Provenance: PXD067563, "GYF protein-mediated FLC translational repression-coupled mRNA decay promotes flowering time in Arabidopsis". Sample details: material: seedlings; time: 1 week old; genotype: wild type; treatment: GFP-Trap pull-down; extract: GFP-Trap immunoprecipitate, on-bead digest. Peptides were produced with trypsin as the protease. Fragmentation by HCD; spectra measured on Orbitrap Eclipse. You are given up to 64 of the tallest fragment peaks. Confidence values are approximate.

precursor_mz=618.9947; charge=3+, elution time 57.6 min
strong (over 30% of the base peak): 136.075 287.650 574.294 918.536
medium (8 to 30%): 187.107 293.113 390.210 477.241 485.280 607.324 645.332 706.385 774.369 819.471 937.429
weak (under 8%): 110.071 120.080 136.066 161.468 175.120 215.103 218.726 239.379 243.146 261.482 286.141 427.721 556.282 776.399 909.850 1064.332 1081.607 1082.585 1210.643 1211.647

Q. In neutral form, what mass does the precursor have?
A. Taking the proton mass 1.00728 off the m/z and then multiplying by 3 gives 1853.962 Da.

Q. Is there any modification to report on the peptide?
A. No, nothing to report.

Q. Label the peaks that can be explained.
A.
- y1, 175.120
- y4, 390.210
- y5, 477.241
- y6, 574.294
- y6++, 287.650
- y7, 645.332
- y8, 774.369
- y9, 937.429
- b2, 215.103
- b3, 286.141
- b6, 607.324
- b7, 706.385
- b8, 819.471
- b9, 918.536
- b10, 1081.607
- b11, 1210.643
- y6-H2O, 556.282
- a2, 187.107
- int(YE), 293.113
- imm. H, 110.071
- imm. Y, 136.075
- b11 isotope, 1211.647

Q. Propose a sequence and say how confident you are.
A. DVALAHVLVYEAPSASGR [firm]

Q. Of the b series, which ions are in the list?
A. b2, b3, b6, b7, b8, b9, b10 and b11.

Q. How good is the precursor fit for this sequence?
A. The calculated value is m/z 618.9951, and the resulting error is -0.7 ppm.